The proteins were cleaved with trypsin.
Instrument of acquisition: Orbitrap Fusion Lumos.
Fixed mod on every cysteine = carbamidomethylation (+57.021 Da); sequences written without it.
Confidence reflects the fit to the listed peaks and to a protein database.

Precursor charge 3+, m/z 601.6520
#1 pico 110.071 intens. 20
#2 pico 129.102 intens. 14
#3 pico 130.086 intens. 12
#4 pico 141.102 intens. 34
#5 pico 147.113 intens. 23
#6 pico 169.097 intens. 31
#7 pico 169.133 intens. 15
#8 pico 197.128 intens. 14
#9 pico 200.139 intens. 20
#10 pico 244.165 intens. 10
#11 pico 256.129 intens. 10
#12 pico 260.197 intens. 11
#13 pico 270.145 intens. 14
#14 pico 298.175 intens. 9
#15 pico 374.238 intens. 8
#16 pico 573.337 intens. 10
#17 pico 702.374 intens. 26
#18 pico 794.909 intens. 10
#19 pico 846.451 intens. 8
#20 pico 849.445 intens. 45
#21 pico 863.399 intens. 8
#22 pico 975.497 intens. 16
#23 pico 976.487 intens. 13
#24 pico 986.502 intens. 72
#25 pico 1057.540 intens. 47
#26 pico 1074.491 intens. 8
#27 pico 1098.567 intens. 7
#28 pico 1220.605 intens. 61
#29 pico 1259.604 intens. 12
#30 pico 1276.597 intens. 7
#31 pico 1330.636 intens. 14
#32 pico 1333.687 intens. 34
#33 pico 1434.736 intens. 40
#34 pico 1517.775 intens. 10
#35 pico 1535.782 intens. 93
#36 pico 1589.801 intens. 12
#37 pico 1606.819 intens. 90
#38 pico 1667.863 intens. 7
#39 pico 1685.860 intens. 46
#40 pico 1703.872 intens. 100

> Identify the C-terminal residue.
Lysine, i.e. K.

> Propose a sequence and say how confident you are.
VPATTLYAHFEQANIK, 99%

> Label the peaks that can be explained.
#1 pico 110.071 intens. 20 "H immonium"
#2 pico 129.102 intens. 14 "y1-H2O"
#3 pico 130.086 intens. 12 "y1-NH3"
#4 pico 141.102 intens. 34 "PA-CO internal"
#5 pico 147.113 intens. 23 "y1"
#6 pico 169.097 intens. 31 "PA internal"
#7 pico 169.133 intens. 15 "a2"
#8 pico 197.128 intens. 14 "b2"
#9 pico 200.139 intens. 20 "?"
#10 pico 244.165 intens. 10 "?"
#11 pico 256.129 intens. 10 "?"
#12 pico 260.197 intens. 11 "y2"
#13 pico 270.145 intens. 14 "PAT internal"
#14 pico 298.175 intens. 9 "?"
#15 pico 374.238 intens. 8 "y3"
#16 pico 573.337 intens. 10 "y5"
#17 pico 702.374 intens. 26 "y6"
#18 pico 794.909 intens. 10 "y14-H2O^2"
#19 pico 846.451 intens. 8 "?"
#20 pico 849.445 intens. 45 "y7"
#21 pico 863.399 intens. 8 "?"
#22 pico 975.497 intens. 16 "?"
#23 pico 976.487 intens. 13 "?"
#24 pico 986.502 intens. 72 "y8"
#25 pico 1057.540 intens. 47 "y9"
#26 pico 1074.491 intens. 8 "?"
#27 pico 1098.567 intens. 7 "?"
#28 pico 1220.605 intens. 61 "y10"
#29 pico 1259.604 intens. 12 "?"
#30 pico 1276.597 intens. 7 "?"
#31 pico 1330.636 intens. 14 "?"
#32 pico 1333.687 intens. 34 "y11"
#33 pico 1434.736 intens. 40 "y12"
#34 pico 1517.775 intens. 10 "y13-H2O"
#35 pico 1535.782 intens. 93 "y13"
#36 pico 1589.801 intens. 12 "y14-NH3"
#37 pico 1606.819 intens. 90 "y14"
#38 pico 1667.863 intens. 7 "?"
#39 pico 1685.860 intens. 46 "y15-H2O"
#40 pico 1703.872 intens. 100 "y15"